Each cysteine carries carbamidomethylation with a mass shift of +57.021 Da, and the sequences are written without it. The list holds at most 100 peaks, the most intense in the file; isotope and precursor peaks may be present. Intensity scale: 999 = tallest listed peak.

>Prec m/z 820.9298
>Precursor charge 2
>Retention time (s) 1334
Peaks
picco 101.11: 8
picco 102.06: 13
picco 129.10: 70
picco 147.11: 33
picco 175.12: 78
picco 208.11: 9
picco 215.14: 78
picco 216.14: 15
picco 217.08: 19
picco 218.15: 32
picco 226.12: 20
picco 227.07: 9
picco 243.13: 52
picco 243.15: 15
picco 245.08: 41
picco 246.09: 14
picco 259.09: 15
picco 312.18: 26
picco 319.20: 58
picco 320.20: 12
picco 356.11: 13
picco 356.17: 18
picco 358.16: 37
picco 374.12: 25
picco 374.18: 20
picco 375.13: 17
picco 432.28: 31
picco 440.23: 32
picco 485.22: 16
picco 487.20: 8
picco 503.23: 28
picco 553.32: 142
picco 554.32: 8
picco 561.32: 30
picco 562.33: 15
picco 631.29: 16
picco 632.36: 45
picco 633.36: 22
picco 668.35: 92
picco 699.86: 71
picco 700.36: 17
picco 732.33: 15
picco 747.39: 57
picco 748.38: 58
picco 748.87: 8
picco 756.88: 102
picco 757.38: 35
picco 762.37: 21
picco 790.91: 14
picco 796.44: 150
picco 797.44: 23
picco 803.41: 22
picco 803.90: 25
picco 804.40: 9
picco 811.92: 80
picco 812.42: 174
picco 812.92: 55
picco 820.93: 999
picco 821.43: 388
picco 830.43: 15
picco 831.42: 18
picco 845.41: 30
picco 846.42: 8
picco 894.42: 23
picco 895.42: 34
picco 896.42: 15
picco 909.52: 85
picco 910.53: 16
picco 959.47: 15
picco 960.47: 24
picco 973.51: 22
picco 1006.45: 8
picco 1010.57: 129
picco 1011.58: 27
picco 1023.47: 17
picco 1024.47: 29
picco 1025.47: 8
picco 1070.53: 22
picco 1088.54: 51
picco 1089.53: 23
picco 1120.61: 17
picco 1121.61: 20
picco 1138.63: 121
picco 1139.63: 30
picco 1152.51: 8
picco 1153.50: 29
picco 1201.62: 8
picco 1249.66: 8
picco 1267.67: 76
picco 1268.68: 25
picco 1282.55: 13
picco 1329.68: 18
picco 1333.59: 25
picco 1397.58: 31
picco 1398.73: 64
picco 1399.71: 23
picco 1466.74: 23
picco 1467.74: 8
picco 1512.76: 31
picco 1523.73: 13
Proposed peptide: KNMEQTIKDLQHR [99%]
Theoretical neutral mass: 1639.8464 Da | Mass error: -0.8 ppm | Explained intensity: 75% | Cleavages seen: 12 of 12 | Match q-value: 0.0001
Matched peaks: 820.93 = prec++ | 821.43 = prec++ isotope | 812.42 = prec-NH3++ | 796.44 = y6 | 553.32 = y4 | 1010.57 = y8 | 1138.63 = y9 | 756.88 = y12++ | 668.35 = y5 | 909.52 = y7 | 811.92 = prec-H2O++ | 215.14 = internal-TI | 175.12 = y1 | 1267.67 = y10 | 699.86 = y11++ | 812.92 = prec-NH3++ isotope | 1088.54 = b9 | 358.16 = b6-NH3++ | 757.38 = y12++ isotope | 440.23 = y3 | 1512.76 = y12 | 845.41 = b7 | 1139.63 = y9 isotope | 503.23 = b4 | 1011.58 = y8 isotope | 312.18 = y2 | 1268.68 = y10 isotope | 1466.74 = b12 | 797.44 = y6 isotope | 973.51 = b8 | 1070.53 = b9-H2O | 226.12 = b2-NH3 | 1121.61 = y9-NH3 | 374.18 = b3 | 356.17 = b3-H2O | 1329.68 = b11 | 700.36 = y11++ isotope | 1120.61 = y9-H2O | 910.53 = y7 isotope | 631.29 = b5 | 485.22 = b4-H2O | 216.14 = internal-TI isotope | 243.15 = b2 | 732.33 = b6 | 246.09 = internal-NM | 102.06 = imm(E) | 101.11 = a1 | 554.32 = y4 isotope | 846.42 = b7 isotope | 1201.62 = b10 | 1467.74 = b12 isotope | 1249.66 = y10-H2O
Likely also present: LEDEEEM(ox)NAELTAK, charge 2, m/z 819.36; its peaks: 147.11 = y1 | 218.15 = y2 | 243.13 = b2 | 319.20 = y3 | 432.28 = y4 | 487.20 = b4 | 561.32 = y5 | 632.36 = y6

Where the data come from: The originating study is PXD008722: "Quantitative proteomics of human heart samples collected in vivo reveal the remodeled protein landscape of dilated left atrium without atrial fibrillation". The sample was obtained from Homo sapiens. The protease used was trypsin. Run on Q Exactive, fragmented with HCD.